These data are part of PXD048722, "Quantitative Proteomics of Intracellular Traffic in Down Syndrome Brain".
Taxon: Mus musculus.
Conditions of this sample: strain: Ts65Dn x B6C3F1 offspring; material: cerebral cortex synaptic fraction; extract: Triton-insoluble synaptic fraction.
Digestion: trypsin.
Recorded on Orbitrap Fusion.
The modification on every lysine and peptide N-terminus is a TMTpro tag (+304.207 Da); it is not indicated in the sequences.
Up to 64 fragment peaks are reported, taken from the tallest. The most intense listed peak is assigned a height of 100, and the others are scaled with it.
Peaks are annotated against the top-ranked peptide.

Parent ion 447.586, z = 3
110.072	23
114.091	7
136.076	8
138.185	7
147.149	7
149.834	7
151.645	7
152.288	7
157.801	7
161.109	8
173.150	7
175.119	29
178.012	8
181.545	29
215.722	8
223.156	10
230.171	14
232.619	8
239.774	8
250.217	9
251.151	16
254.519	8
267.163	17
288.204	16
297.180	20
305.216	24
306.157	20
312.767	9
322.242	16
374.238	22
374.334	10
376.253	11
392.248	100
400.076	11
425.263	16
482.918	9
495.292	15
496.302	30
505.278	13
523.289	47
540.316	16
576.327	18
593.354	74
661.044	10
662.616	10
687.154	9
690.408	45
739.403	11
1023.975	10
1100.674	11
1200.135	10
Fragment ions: b1 392.248 | y5 593.354 | b2 523.289 | y6 690.408 | y4 496.302 | y1 175.119 | cleaved tag 305.216 | H immonium 110.072 | internal-PAH 306.157 | y5^2+ 297.180 | y5-17 576.327 | y3 425.263 | y2 288.204 | internal-HL 251.151 | a2 495.292 | b2-18 505.278 | internal-HL-28 223.156
Interpretation: SMQPPAHLR
Confidence in the match: very strong
Formula: C52[13C]7H98N16[15N]2O15S; Monoisotopic mass: 1339.7355 Da; Matched intensity: 59%; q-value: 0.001; Source protein: LIM zinc-binding domain-containing Nebulette (Nebl, Q9DC07); Protein's organism: Mus musculus; Precursor neutral mass: 1339.736 Da; Stretches of unproven order: none